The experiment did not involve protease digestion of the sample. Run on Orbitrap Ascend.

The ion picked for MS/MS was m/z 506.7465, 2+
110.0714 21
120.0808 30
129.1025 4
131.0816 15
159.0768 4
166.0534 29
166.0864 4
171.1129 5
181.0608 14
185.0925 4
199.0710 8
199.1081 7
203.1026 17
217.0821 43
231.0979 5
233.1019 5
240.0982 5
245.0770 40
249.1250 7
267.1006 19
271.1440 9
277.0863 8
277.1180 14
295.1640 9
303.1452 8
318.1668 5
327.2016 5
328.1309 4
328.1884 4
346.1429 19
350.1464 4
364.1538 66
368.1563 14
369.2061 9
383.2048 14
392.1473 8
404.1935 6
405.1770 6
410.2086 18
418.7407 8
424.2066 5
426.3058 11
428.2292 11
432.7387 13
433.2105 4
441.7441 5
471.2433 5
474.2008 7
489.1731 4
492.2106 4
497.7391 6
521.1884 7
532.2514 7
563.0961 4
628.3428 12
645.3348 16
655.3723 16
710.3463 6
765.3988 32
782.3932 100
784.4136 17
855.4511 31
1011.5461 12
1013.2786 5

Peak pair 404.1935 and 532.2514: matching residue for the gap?
The gap amounts to 128.0579; the matching residue is glutamine (Q) at residue mass 128.0586.

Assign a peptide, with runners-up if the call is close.
  TEHIQTHF, 99%

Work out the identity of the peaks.
y1 166.09, y2 303.15, y3 404.19, y4 532.25, y5 645.33, y6 782.39, b2 231.10, b3 368.16, b6 710.35, b7 2+ 424.21, b3-H2O 350.15, a2 203.10, p-H2O 2+ 497.74, immonium H 110.07, immonium F 120.08
Looks chimeric with: SAAELRHVM (2+), giving b2 159.08, y2 249.13, b6 628.34, y5 655.37, b7 765.40, y6 784.41, y7 855.45